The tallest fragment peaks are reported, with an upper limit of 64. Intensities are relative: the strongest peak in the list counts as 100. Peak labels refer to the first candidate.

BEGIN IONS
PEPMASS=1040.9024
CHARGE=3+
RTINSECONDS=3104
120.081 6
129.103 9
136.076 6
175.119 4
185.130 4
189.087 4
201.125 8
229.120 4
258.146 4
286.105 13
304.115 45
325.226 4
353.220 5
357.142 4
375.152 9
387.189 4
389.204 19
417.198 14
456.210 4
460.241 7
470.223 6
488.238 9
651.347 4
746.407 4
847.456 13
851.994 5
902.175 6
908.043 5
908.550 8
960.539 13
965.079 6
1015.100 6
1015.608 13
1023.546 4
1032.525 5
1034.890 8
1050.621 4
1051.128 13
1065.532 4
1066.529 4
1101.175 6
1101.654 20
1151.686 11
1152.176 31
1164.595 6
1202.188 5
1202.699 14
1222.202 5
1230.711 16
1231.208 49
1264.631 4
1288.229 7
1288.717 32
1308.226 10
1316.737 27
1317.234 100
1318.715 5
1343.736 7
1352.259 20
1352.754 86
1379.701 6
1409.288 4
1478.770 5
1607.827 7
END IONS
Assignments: 175.12 = y1 +R | 851.99 = y16 2+ | 908.55 = y17 2+ +L | 965.08 = y18 2+ +I | 1015.61 = y19 2+ +T | 1051.13 = y20 2+ +A | 1101.65 = y21 2+ +T | 1152.18 = y22 2+ +T | 1202.70 = y23 2+ +T | 1231.21 = y24 2+ +G | 1288.72 = y25 2+ +D | 1317.23 = y26 2+ +G | 1352.75 = y27 2+ +A | 1409.29 = y28 2+ +I | 189.09 = b2 +TS | 304.12 = b3 +D | 417.20 = b4 +I | 488.24 = b5 +A | 1222.20 = y24-H2O 2+ | 1308.23 = y26-H2O 2+ | 1343.74 = y27-H2O 2+ | 286.11 = b3-H2O | 470.22 = b5-H2O | 389.20 = a4 | 1034.89 = precursor-H2O 3+ | 185.13 = int(IA) | 201.13 = int(DI-CO) | 229.12 = int(DI) | 387.19 = int(SDIA) | 136.08 = imm(Y)
Candidate: TSDIAGDGTTTATILAQ[Deamidated]AIYREGVKLVAAGR (70%); or anything else (30%)
Precursor neutral mass: 3119.685 Da

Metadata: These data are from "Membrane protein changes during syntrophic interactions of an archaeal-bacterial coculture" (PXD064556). The study's record names Nitratidesulfovibrio vulgaris str. Hildenborough and Methanococcus maripaludis S2. The sample: material: whole cells; medium: CCMA medium, anaerobic, 37 °C; time: stationary phase. Proteolytic enzyme: trypsin. Note that the data were acquired on Orbitrap Exploris 480 with HCD fragmentation.